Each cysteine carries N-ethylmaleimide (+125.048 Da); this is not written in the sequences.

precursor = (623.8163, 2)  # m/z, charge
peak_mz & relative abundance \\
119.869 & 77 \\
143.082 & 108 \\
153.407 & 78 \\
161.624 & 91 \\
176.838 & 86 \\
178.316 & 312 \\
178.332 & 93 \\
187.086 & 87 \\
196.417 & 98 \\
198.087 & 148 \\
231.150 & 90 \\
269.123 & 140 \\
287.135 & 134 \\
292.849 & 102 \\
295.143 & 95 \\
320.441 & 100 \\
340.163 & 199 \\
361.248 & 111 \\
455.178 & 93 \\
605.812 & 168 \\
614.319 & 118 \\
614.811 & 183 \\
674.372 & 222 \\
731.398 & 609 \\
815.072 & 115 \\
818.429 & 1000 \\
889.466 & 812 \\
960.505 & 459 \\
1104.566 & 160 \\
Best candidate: AAGSAASGPSETIK [confident]
Mods: none | Molecular formula: C51H87N15O21 | Calculated monoisotopic mass: 1245.6201 Da | Backbone bonds with an ion: 7 of 13 | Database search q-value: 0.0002 | Stretches of unproven order: G3-S4, P9-E11, T12-K14
Ions assigned:
143.082,b2
269.123,b4-H2O
287.135,b4
340.163,b5-H2O
361.248,y3
614.811,prec-H2O++
674.372,y6
731.398,y7
818.429,y8
889.466,y9
960.505,y10
1104.566,y12

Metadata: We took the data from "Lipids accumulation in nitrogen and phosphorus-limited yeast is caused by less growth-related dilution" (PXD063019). Species listed for the study: Yarrowia lipolytica and Rhodotorula toruloides. Sample conditions: strain: IFO0880; material: cells; method: label-free data-dependent acquisition, Orbitrap Fusion Lumos. Protein digestion was performed with trypsin. Fragmentation = HCD.